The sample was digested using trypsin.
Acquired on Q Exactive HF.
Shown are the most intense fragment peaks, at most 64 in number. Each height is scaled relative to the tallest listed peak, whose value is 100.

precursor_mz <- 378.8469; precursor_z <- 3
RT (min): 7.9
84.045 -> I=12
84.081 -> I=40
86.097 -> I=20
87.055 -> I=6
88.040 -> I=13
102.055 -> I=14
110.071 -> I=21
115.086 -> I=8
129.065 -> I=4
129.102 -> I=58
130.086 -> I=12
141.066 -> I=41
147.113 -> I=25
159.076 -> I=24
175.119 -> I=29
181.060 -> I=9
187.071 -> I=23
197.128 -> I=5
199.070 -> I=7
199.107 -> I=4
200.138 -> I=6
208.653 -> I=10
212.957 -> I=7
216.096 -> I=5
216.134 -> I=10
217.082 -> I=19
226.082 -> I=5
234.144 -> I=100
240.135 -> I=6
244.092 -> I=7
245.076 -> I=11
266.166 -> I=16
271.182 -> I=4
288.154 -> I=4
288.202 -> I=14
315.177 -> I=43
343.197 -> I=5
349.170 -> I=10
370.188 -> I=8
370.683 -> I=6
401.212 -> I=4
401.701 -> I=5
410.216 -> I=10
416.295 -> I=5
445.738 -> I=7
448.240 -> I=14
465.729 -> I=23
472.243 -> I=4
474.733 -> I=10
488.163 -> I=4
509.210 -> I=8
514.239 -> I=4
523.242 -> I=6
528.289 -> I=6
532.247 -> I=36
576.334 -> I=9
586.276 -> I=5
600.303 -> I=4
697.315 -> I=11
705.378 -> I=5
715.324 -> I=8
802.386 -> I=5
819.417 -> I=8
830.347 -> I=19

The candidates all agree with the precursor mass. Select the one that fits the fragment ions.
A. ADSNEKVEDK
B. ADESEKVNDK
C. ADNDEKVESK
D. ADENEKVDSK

The answer is D. Matched ions (b and y): 4 for A, 6 for B, 5 for C and 11 for D.

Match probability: 99%
Assigned peaks: y(1) +K 147.113 | y(2) +S 234.144 | y(3) +D 349.170 | y(4) +V 448.240 | y(5) +K 576.334 | y(6) +E 705.378 | y(7) +N 819.417 | y(7)^2 410.216 | y(8)^2 +E 474.733 | y(9)^2 +D 532.247 | b(2) +AD 187.071 | y(1)-18 129.102 | y(1)-17 130.086 | y(2)-18 216.134 | y(7)-17 802.386 | y(7)-18^2 401.212 | y(7)-17^2 401.701 | y(8)-18^2 465.729 | y(9)-18^2 523.242 | a(2) 159.076 | int KVD 343.197 | int DENE 488.163 | E-18 immonium 84.045 | K-17 immonium 84.081 | N immonium 87.055 | D immonium 88.040 | E immonium 102.055